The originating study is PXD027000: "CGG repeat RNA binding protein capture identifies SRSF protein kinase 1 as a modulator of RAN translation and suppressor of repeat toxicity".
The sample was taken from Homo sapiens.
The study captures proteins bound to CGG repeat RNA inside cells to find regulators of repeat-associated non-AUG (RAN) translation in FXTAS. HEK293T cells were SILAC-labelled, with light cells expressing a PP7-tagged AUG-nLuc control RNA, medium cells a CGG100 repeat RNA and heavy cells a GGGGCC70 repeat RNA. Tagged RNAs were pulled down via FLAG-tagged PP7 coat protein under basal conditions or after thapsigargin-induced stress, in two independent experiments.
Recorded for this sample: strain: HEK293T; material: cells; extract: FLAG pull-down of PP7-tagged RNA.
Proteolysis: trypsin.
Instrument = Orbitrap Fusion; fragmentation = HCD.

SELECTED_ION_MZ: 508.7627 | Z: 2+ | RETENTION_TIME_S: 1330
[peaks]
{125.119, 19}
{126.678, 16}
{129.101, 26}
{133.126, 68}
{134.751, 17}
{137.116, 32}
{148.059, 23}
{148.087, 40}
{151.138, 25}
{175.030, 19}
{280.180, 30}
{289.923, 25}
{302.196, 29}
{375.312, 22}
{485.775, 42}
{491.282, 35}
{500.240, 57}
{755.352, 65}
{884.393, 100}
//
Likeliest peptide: K[Label:2H(4)]EMTNEEK[Label:2H(4)] 0.99
Theoretical neutral mass: 1015.5096 Da
Bond coverage: 4 of 7
From protein: DNA topoisomerase 1 (TOP1, P11387)
Species: Homo sapiens
Stretches of unproven order: M3-E6
Identified fragments: 133.13: y1-H2O, 151.14: y1, 280.18: y2, 500.24: precursor-NH3^2, 755.35: y6, 884.39: y7